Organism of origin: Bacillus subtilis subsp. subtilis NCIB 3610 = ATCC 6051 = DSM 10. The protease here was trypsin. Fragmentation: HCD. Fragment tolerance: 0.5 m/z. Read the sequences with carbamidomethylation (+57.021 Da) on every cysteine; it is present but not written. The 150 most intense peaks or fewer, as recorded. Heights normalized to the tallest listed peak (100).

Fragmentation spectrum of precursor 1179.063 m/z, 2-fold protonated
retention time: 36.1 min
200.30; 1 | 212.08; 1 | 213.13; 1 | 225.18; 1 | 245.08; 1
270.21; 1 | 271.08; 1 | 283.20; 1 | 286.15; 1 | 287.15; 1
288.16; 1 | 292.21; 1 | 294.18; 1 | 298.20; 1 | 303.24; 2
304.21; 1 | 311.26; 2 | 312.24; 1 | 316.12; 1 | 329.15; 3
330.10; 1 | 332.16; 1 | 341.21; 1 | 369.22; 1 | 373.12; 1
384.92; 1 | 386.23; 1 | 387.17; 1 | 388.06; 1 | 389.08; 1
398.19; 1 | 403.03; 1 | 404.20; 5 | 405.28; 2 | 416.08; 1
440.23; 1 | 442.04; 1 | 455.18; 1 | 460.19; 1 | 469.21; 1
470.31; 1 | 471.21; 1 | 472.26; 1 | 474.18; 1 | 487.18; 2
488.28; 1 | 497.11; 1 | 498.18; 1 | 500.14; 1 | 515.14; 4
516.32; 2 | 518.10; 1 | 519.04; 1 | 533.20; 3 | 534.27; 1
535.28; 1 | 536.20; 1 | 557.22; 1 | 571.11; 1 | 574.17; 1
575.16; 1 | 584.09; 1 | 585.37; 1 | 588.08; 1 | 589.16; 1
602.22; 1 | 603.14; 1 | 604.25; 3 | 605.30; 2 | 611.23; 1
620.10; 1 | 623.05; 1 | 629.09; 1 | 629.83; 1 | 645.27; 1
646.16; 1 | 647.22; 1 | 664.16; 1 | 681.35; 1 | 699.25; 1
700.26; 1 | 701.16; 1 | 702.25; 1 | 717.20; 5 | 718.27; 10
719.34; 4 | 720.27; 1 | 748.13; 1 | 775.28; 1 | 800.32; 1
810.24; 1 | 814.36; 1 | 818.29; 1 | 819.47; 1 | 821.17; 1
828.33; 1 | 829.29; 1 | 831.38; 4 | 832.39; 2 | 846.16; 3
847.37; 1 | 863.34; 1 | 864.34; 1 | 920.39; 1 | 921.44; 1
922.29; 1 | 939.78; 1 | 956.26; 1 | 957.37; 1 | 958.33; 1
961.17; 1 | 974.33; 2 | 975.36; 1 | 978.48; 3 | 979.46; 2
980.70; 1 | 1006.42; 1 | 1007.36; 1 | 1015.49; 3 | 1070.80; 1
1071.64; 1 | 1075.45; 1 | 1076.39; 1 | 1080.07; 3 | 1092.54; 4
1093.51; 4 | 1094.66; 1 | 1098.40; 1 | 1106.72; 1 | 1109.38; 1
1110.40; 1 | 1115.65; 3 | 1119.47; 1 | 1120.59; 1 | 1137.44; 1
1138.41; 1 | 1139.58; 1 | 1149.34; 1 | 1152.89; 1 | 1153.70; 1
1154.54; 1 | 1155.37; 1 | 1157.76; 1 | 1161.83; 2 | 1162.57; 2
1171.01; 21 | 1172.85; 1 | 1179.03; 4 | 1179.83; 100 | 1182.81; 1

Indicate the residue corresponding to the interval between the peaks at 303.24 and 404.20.
The step is 100.96; threonine (T) has residue mass 101.05 and matches it.

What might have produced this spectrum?
KAEWSDEQYQNFINAETKR
How sure: almost certain

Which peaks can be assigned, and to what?
y2	303.24
b3	329.15
y3-NH3	387.17
y3-NH3 iso1	388.06
y3	404.20
y3 iso1	405.28
a4	487.18
b4-H2O	497.11
b4-NH3	498.18
b4	515.14
y4	533.20
y4 iso1	534.27
a5	574.17
b5	602.22
b5 iso1	603.14
y5	604.25
y5 iso1	605.30
b6-H2O	699.25
b6	717.20
y6	718.27
y6 iso1	719.34
y7-NH3	814.36
a7	818.29
b7-H2O	828.33
y7	831.38
y7 iso1	832.39
b7	846.16
b8-NH3	957.37
b8-NH3 iso1	958.33
b8	974.33
b8 iso1	975.36
y8	978.48
y8 iso1	979.46
y9-NH3	1075.45
y9	1092.54
b9	1137.44
precursor-NH3++	1171.01

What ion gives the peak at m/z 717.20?
mz=717.20; ion=b6; description=the first 6 residues (KAEWSD), charge 1+

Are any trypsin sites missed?
No cut occurred after K1 and K18, so the count is 2.